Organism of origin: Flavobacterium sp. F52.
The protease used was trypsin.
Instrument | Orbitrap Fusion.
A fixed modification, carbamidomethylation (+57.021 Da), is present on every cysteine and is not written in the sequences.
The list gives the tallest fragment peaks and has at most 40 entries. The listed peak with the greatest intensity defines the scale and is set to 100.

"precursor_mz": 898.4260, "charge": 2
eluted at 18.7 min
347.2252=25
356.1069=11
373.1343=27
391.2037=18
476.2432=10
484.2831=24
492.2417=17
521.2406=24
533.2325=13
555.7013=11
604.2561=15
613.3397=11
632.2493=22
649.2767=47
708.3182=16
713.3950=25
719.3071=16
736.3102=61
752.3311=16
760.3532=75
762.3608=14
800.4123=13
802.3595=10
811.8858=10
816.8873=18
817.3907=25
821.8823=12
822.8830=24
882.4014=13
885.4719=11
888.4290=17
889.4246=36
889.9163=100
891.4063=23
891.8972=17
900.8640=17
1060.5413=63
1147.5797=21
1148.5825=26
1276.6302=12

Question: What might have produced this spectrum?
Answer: {"YLNEESPYSTQHSIK": "near certain, 99%"}

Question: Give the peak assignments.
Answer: 347.23 = y3; 373.13 = internal-NEE; 391.20 = b3; 484.28 = y4; 632.25 = b5-NH3; 649.28 = b5; 708.32 = a6; 713.40 = y6; 736.31 = b6; 760.35 = y13^2+; 800.41 = y7; 816.89 = y14^2+; 817.39 = y14^2+ iso1; 889.42 = p-H2O^2+; 889.92 = p-NH3^2+; 1060.54 = y9; 1147.58 = y10; 1148.58 = y10 iso1; 1276.63 = y11

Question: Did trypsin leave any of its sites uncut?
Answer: None were missed.

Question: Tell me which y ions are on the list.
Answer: y3, y4, y6, y7, y9, y10, y11, y13 and y14.

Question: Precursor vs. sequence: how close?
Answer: The calculated m/z equals 898.4285; accordingly, the error equals -2.8 ppm.

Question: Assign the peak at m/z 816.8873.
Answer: Identity of m/z 816.8873: y14^2+ - the last 14 residues (LNEESPYSTQHSIK), charge 2+.